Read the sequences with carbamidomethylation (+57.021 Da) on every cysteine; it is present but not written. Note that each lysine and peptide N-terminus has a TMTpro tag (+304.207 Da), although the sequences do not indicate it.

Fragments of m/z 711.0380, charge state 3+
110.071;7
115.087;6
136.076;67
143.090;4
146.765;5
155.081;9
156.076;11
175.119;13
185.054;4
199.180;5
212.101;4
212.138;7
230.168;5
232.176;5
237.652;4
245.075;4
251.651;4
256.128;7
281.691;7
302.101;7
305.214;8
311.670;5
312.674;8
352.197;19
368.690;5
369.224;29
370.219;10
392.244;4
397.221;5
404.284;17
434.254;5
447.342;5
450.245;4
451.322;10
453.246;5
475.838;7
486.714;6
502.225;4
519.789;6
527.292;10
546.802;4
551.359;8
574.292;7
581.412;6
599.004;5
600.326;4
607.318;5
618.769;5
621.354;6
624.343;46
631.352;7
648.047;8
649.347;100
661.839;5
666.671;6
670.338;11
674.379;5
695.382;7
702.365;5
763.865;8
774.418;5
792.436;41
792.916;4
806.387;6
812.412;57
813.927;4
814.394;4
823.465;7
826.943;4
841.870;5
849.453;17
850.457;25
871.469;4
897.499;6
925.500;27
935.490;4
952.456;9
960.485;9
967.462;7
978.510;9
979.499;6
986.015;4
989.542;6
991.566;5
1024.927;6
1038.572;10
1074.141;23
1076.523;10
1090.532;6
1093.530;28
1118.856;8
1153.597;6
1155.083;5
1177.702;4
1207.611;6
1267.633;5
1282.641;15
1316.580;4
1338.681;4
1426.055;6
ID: SQEYLLDEGPAPGTPPR
Certainty: 99%
Error: +0.2 ppm | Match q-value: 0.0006 | Observed mass: 2130.092 Da | Order taken from the database: Q2-E3, G13-T14
Labelled peaks:
649.347 → b3+
136.076 → Imm-Y
812.412 → b4+
624.343 → y6+
792.436 → y8+
369.224 → y3+
1093.530 → y11+
925.500 → b5+
352.197 → y3-NH3+
849.453 → y9+
1282.641 → b8+
175.119 → y1+
1038.572 → b6+
527.292 → y5+
978.510 → y10+
960.485 → y10-H2O+
155.081 → internal-GP
312.674 → y6++
305.214 → tag ion
695.382 → y7+
256.128 → internal-PGT
621.354 → a3+
1153.597 → b7+
897.499 → a5+
607.318 → y6-NH3+
453.246 → y4-NH3+
774.418 → y8-H2O+
392.244 → b1+
245.075 → internal-DE

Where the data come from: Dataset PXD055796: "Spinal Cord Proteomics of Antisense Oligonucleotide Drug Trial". Sample: Homo sapiens. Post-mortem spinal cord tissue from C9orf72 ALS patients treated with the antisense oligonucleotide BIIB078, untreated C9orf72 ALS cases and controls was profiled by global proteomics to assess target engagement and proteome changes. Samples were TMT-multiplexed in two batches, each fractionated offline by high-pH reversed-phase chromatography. Sample details: run type: fraction series; material: spinal cord tissue; extract: high-pH reversed-phase peptide fraction; fraction: 43. Digestion: trypsin. The spectra come from Orbitrap Astral, and fragmentation was by HCD.